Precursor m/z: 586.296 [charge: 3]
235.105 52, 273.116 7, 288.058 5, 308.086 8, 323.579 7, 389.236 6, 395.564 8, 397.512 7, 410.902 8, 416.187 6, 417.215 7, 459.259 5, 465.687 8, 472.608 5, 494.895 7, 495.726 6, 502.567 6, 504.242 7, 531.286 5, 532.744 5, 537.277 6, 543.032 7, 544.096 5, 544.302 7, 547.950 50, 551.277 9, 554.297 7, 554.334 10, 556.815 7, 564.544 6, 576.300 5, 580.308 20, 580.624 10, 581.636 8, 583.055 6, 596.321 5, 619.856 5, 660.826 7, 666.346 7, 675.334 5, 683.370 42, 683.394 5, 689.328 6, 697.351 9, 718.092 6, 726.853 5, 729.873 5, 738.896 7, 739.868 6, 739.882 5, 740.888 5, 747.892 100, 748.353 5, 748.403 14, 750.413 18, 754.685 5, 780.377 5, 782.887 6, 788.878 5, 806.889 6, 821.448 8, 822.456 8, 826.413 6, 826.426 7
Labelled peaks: a2 235.105; b8-NH3(2+) 495.726; b8(2+) 504.242; b9(2+) 532.744; y14(3+) 547.950; y5 580.308; p-NH3(3+) 580.624; y12(2+) 683.370; b12(2+) 726.853; y13(2+) 747.892; y7 750.413; y8 821.448; y8 M+1 822.456
Peptide call: DFEEMRKAGIFQSAK, 0.99
Modified residues: none
Molecular formula: C77H121N21O24S
Calculated mass: 1755.8614 Da
Bonds covered: 8 of 14
Source protein: Cytochrome c oxidase subunit 6C (Cox6c, Q9CPQ1)
Residues: 62-76
Observed mass: 1755.866 Da
Stretches of unproven order: E4-K7, F11-Q12, S13-K15

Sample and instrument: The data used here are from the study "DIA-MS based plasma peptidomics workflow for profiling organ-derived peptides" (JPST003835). Species: Mus musculus. Experimental condition: material: kidney; extract: endogenous peptide extract. There was no protease digestion in this experiment. Tandem mass spectra were obtained on timsTOF HT.